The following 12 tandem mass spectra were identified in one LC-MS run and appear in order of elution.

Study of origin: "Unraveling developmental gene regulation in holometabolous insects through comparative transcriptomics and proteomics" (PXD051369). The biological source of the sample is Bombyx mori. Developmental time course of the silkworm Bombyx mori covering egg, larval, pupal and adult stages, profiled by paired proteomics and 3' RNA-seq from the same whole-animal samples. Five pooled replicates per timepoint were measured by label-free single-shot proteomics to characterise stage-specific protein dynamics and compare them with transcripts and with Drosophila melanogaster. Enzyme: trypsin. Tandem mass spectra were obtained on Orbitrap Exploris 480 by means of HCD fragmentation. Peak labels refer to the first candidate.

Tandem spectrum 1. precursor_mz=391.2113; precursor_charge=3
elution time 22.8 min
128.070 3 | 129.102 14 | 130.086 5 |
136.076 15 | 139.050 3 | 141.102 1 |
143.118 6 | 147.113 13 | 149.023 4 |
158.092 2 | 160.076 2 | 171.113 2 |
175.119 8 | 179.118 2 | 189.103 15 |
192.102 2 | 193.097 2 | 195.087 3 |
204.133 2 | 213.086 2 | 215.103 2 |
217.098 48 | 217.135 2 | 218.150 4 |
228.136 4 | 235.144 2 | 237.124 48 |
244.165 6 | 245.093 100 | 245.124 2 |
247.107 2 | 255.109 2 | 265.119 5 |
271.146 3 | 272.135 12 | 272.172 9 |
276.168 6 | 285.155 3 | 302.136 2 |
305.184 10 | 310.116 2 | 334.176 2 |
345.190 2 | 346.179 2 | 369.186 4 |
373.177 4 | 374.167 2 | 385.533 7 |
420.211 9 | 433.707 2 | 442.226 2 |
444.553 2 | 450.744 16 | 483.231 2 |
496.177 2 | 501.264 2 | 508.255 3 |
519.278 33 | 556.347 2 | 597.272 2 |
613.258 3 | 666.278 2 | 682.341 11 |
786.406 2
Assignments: y1-NH3 158.092 | y1 175.119 | b2-NH3 255.109 | b2 272.135 | y2 272.172 | y5++ 345.190 | b3 369.186 | p-NH3+++ 385.533 | y7-NH3++ 442.226 | y7++ 450.744 | b4 483.231 | y8++ 508.255 | b5 597.272 | y6-NH3 786.406
Candidate: RDPNNFRPR, good, 90%
PTMs: none

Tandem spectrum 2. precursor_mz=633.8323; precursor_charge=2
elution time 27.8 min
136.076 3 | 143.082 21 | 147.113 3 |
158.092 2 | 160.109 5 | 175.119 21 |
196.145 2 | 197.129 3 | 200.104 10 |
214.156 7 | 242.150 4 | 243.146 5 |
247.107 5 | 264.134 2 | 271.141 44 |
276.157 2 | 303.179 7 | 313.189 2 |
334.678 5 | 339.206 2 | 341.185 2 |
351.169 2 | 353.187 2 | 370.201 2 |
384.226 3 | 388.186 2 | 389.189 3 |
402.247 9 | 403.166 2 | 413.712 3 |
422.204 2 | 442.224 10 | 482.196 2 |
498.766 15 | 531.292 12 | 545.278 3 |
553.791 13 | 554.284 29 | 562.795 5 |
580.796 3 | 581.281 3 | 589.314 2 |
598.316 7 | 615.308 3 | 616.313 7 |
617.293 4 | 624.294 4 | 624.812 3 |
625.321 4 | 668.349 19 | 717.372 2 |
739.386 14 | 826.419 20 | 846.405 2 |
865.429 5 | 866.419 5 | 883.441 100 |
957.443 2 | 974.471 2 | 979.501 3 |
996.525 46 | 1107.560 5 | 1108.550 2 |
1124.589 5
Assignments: b2 143.082 | y1-NH3 158.092 | y1 175.119 | AQ internal 200.104 | QL-CO internal 214.156 | QL internal 242.150 | a3 243.146 | b3 271.141 | y2 303.179 | AQL internal 313.189 | y6++ 370.201 | b4 384.226 | y3 402.247 | y7++ 413.712 | y8++ 442.224 | y9++ 498.766 | y4 531.292 | y10-H2O++ 553.791 | y10-NH3++ 554.284 | y10++ 562.795 | y11-H2O++ 589.314 | y11++ 598.316 | p-NH3++ 625.321 | y5 668.349 | y6 739.386 | y7 826.419 | y8-NH3 866.419 | y8 883.441 | y9-NH3 979.501 | y9 996.525 | y10-NH3 1107.560 | y10 1124.589
Candidate: AAQLGSAHEVQR, firm, 99%
PTMs: none

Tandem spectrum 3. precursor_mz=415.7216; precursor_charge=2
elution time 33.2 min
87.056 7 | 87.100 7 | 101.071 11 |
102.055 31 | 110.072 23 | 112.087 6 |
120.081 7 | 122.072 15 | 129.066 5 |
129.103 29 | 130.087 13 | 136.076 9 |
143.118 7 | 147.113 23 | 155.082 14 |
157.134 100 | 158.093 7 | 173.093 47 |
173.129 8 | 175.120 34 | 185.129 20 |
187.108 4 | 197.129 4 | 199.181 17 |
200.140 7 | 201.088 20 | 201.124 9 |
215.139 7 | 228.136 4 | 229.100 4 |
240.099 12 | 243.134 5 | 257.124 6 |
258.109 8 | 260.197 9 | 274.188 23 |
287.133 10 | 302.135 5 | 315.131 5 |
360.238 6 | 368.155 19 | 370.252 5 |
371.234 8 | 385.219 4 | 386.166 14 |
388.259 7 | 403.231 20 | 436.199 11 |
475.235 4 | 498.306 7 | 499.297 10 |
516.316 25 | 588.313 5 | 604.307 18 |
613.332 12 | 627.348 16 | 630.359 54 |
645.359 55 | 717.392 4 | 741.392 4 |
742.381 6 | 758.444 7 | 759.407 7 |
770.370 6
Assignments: Imm-N 87.056 | Imm-E 102.055 | Imm-R-NH3 112.087 | y1-NH3 158.093 | a2 173.093 | y1 175.120 | b2 201.088 | y2 274.188 | a3 287.133 | b3 315.131 | y3-H2O 385.219 | y3 403.231 | y4-H2O 498.306 | y4 516.316 | y5-NH3 613.332 | y5 630.359 | y6-H2O 741.392 | y6-NH3 742.381 | y6 759.407
Candidate: AENIEVR, firm, 99%
PTMs: none

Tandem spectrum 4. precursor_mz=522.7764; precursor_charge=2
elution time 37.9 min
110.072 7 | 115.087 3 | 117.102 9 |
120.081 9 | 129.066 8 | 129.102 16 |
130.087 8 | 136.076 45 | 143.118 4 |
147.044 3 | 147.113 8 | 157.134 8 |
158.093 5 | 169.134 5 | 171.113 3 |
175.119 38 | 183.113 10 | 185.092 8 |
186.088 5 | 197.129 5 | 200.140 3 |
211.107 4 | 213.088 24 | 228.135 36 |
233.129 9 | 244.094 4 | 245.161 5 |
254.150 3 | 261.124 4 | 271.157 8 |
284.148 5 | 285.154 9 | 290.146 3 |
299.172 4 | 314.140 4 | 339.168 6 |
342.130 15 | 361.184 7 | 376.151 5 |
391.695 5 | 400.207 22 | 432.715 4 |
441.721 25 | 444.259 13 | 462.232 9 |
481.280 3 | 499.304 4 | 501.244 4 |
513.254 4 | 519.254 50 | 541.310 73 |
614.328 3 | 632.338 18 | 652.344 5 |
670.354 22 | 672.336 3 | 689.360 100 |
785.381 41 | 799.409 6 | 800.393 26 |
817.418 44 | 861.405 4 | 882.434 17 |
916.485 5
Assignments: b2 129.066 | AV-CO internal 143.118 | y1-NH3 158.093 | AV internal 171.113 | y1 175.119 | QG internal 186.088 | a3 200.140 | b3 228.135 | VQG internal 285.154 | y2 290.146 | AVQ internal 299.172 | b4-NH3 339.168 | y3 361.184 | y8-H2O++ 400.207 | y4 462.232 | y5-H2O 501.244 | y5 519.254 | y6-H2O 614.328 | y6 632.338 | y7-NH3 672.336 | y7 689.360 | y8-H2O 799.409 | y8-NH3 800.393 | y8 817.418 | y9 916.485
Candidate: GAVQGLGTADR, firm, 99%
PTMs: none
Looks chimeric with: YPDEPPTAR (2+, m/z 523.25): b2 261.124 | b3 376.151 | y4 444.259 | y5 541.310 | y6 670.354 | y7 785.381 | y8 882.434

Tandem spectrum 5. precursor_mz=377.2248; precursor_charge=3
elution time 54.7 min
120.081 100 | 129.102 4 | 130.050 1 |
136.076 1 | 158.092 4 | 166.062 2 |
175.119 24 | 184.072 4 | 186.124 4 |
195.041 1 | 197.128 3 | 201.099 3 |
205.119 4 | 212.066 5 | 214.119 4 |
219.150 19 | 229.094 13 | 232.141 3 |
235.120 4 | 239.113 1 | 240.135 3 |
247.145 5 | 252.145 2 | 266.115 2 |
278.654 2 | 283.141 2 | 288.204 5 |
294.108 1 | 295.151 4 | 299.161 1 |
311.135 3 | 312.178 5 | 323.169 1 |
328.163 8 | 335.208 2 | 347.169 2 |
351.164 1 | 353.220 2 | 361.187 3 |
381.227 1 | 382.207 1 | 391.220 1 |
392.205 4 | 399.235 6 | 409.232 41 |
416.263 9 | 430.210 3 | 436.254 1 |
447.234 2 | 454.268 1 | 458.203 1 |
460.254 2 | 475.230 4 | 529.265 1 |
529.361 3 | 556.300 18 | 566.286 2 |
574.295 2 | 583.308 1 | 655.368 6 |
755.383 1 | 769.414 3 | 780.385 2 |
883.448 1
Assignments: y1-NH3 158.092 | y1 175.119 | b2-H2O 240.135 | y2 288.204 | b3-H2O 353.220 | y3-NH3 399.235 | y3 416.263 | b4-H2O 454.268 | b5-H2O 583.308
Candidate: EKLTELQLR, good, 90%
PTMs: none
Looks chimeric with: FVNNVFPHR (3+, m/z 377.20): b2 247.145 | y2 312.178 | b3 361.187 | y3 409.232 | b4 475.230 | y4 556.300 | b5 574.295 | y5 655.368 | y6 769.414 | y7 883.448

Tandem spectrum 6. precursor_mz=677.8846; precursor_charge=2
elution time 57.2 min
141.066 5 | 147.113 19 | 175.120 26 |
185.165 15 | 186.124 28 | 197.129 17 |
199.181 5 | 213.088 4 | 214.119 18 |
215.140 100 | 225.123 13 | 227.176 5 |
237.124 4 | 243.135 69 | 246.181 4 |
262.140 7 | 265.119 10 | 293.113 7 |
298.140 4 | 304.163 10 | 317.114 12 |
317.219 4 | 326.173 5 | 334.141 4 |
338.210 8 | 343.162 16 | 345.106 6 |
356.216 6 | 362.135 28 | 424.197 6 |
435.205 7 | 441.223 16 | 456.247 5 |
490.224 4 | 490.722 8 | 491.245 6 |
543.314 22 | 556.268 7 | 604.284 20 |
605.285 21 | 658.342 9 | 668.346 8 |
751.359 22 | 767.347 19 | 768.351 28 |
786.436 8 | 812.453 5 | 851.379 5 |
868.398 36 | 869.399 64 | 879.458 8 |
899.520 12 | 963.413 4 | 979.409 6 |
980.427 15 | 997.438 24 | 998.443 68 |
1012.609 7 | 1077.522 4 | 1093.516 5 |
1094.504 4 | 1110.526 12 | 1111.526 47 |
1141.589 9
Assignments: y1 147.113 | a2 186.124 | b2 214.119 | y2 246.181 | y3 317.219 | b3 343.162 | b4 456.247 | y5 543.314 | y6 658.342 | y7 786.436 | b7 812.453 | y8 899.520 | y9 1012.609
Candidate: NVEILKDPEAVK, firm, 99%
PTMs: none
Looks chimeric with: ELLETYYHER (2+, m/z 676.83): y1 175.120 | b2 243.135 | y2 304.163 | b3 356.216 | y3 441.223 | y4 604.284 | y5 767.347 | y6 868.398 | y7 997.438 | y8 1110.526

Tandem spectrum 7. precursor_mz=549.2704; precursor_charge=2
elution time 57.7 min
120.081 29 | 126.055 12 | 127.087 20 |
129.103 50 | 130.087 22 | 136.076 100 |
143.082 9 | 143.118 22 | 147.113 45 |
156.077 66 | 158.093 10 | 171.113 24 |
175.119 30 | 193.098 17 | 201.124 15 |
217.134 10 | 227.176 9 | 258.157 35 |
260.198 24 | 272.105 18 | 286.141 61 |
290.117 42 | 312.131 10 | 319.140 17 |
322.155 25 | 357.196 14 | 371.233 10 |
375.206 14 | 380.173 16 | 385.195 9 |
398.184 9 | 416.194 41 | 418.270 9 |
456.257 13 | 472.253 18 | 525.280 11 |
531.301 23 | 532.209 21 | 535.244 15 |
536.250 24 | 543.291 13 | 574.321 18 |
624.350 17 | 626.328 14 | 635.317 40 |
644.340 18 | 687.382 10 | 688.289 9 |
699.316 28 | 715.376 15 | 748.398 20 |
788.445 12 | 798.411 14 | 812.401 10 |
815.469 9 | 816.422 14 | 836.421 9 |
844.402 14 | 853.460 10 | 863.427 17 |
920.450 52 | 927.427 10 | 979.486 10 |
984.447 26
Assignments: Imm-Y 136.076 | a2 143.118 | y1-NH3 158.093 | b2 171.113 | y1 175.119 | y2-CH4SO 258.157 | b3 286.141 | y2 322.155 | y4-CH4SO 472.253 | y4 536.250 | y5-CH4SO 635.317 | y5 699.316 | y6-CH4SO 748.398 | y6 812.401 | y7-CH4SO 863.427 | y8-CH4SO 920.450 | y7 927.427 | y8 984.447
Candidate: IGDLYVDM(+15.99)R, firm, 99%
PTMs: oxidation on M8
Looks chimeric with: RDLASTATYLHPYH (3+, m/z 548.94): y1 156.077 | y2 319.140 | y3 416.194 | b4 456.257 | b5 543.291 | b6 644.340 | b7 715.376 | b8 816.422 | b9 979.486

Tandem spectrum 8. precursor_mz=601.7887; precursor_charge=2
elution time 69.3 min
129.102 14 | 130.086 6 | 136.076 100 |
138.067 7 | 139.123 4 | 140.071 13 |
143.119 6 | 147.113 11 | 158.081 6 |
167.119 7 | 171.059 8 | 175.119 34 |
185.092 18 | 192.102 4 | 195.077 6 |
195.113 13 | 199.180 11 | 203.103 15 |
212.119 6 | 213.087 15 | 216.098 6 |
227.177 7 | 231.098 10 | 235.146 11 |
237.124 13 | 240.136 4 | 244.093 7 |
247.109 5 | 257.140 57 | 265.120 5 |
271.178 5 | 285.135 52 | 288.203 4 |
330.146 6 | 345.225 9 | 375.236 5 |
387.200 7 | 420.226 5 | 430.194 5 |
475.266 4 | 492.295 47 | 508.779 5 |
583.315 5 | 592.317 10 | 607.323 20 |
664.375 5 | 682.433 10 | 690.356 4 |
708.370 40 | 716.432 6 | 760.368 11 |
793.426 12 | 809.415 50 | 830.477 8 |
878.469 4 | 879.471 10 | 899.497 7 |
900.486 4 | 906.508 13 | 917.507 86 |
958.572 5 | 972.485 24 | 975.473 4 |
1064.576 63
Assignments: Imm-Y 136.076 | y1 175.119 | a2 203.103 | b2-H2O 213.087 | b2 231.098 | y2-NH3 271.178 | y2 288.203 | y3 345.225 | y4-NH3 475.266 | y4 492.295 | y5 607.323 | y6-H2O 690.356 | y6 708.370 | y7 809.415 | y8 972.485
Candidate: ETYTTDFGIR, firm, 99%
PTMs: none

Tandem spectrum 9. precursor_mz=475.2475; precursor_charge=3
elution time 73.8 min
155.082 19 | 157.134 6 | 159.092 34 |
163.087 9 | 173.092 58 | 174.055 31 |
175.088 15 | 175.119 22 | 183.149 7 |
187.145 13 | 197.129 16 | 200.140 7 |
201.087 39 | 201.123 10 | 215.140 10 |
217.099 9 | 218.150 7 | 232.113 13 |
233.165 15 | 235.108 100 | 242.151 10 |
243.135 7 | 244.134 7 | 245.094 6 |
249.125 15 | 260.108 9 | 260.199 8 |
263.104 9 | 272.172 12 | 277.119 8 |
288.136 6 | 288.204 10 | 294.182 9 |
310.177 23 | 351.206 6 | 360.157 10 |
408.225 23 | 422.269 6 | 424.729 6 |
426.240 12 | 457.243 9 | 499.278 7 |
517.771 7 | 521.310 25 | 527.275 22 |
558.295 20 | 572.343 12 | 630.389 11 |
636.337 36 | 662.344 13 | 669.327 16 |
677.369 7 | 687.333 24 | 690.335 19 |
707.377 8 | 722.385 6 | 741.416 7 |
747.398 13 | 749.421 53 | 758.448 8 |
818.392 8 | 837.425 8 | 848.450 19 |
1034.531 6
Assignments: Imm-W 159.092 | y1 175.119 | a2 233.165 | y2 288.204 | y7++ 424.729 | y8++ 517.771 | y6 747.398 | y7 848.450 | y8 1034.531
Candidate: LFEWTSDKELR, good, 90%
PTMs: none

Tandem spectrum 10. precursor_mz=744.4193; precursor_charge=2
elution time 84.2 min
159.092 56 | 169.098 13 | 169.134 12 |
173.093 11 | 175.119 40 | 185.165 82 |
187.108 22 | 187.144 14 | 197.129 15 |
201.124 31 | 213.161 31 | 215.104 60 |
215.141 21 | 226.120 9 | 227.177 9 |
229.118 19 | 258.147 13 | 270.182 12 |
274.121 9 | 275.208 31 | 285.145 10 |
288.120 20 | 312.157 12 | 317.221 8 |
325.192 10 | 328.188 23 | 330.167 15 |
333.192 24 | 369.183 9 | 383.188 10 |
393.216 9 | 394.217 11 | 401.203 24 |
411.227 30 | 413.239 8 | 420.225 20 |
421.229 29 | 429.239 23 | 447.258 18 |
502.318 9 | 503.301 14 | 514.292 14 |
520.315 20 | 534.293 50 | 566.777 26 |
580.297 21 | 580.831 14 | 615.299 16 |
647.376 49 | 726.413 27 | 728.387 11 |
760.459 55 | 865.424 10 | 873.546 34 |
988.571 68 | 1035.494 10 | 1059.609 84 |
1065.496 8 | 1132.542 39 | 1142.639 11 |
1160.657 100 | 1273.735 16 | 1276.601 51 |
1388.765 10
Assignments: TA internal 173.093 | a2 187.108 | IT-CO internal 187.144 | IT-H2O internal 197.129 | LS internal 201.124 | b2 215.104 | IT internal 215.141 | II internal 227.177 | DI internal 229.118 | LSG internal 258.147 | y2 275.208 | TAD internal 288.120 | DIT-H2O internal 312.157 | b3 328.188 | DIT internal 330.167 | DITA internal 401.203 | b4-H2O 411.227 | ADII internal 413.239 | b4 429.239 | y4 447.258 | y5 534.293 | y11++ 580.831 | b6 615.299 | y6 647.376 | b7 728.387 | y7 760.459 | y8 873.546 | y9 988.571 | y10 1059.609 | y11-H2O 1142.639 | y11 1160.657 | y12 1273.735 | y13 1388.765
Candidate: VDITADIILSGDKK, firm, 99%
PTMs: none

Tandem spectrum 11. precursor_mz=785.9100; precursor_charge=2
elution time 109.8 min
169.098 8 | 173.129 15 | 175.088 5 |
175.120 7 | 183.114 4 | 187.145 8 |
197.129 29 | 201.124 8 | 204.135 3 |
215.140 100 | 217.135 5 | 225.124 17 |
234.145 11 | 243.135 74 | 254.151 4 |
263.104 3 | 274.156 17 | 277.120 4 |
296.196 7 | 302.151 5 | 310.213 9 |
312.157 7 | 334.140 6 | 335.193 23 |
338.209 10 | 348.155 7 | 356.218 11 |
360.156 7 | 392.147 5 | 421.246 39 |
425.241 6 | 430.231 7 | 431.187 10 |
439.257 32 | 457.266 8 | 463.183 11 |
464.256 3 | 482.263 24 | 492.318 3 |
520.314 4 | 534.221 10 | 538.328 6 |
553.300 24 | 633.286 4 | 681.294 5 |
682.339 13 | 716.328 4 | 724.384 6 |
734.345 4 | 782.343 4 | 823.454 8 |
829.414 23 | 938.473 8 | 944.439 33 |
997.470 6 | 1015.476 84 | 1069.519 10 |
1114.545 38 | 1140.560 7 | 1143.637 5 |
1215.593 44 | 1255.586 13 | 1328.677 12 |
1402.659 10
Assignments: TV-CO internal 173.129 | TV-H2O internal 183.114 | TV internal 201.124 | a2 215.140 | b2-H2O 225.124 | y2 234.145 | b2 243.135 | DF internal 263.104 | FE internal 277.120 | ADF internal 334.140 | y3 335.193 | b3-H2O 338.209 | FEA internal 348.155 | b3 356.218 | DFE internal 392.147 | b4-H2O 439.257 | b4 457.266 | ADFE internal 463.183 | y4-H2O 464.256 | y4 482.263 | b5-H2O 538.328 | y5 553.300 | y6 682.339 | b7-H2O 724.384 | y7 829.414 | y8 944.439 | y9-H2O 997.470 | y9 1015.476 | y10 1114.545 | y11 1215.593 | y12 1328.677
Candidate: ELLTVADFEAFTSK, good, 90%
PTMs: none

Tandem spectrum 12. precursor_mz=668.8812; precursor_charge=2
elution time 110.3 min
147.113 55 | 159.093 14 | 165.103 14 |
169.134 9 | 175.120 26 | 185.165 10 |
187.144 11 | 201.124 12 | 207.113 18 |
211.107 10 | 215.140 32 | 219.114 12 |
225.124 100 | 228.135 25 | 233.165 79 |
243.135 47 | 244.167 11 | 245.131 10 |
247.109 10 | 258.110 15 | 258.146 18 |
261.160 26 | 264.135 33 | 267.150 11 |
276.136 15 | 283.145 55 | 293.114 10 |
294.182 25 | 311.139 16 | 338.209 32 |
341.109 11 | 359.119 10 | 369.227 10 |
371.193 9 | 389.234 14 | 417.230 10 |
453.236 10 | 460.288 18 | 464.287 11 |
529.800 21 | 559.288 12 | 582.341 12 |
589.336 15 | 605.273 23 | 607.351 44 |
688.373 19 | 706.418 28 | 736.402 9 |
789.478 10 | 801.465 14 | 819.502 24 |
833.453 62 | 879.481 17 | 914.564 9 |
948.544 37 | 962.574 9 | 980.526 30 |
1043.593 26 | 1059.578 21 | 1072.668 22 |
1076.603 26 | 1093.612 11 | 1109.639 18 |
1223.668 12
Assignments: y1 147.113 | a2 233.165 | y2-H2O 258.146 | b2 261.160 | QEL internal 371.193 | y9-H2O++ 529.800 | y5-H2O 589.336 | y5 607.351 | y6 706.418 | y7 819.502 | y8 948.544 | b9-H2O 1043.593 | y9-NH3 1059.578 | y9 1076.603 | y10 1223.668
Candidate: IFQELVFALEK, firm, 99%
PTMs: none